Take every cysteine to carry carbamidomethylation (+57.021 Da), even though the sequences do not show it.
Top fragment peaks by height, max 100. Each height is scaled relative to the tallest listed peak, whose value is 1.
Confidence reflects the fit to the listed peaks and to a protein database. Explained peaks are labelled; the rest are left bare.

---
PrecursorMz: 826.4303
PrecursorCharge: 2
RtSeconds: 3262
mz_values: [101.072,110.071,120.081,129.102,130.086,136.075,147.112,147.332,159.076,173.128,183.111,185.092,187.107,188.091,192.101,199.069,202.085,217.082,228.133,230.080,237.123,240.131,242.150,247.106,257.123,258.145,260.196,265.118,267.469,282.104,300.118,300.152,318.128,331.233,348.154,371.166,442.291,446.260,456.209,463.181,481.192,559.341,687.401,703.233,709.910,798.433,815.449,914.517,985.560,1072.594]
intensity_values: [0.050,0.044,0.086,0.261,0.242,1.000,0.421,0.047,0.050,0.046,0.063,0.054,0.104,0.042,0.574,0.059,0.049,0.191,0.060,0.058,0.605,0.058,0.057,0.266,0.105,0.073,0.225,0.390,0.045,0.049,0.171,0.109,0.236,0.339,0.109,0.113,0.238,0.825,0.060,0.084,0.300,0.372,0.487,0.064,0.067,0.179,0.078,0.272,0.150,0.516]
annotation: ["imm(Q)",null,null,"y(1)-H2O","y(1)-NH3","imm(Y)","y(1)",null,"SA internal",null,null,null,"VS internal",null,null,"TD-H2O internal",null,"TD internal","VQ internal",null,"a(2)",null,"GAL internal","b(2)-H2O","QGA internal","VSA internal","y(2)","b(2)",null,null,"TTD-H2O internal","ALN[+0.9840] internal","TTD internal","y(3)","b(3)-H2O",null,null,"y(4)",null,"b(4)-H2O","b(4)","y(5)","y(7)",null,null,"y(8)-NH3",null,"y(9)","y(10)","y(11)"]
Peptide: YTTDVSAVQGALN[+0.9840]ALK
Posterior probability: 99%
Monoisotopic mass: 1650.8465 Da
Error: -0.3 ppm
Residues the ladder does not order: Y1-T2, T3-D4, V8-Q9, G10-A11

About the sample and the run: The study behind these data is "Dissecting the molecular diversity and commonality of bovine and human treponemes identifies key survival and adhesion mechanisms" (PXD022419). The sample: material: cell pellet. Enzyme: trypsin. MS/MS acquired on Q Exactive.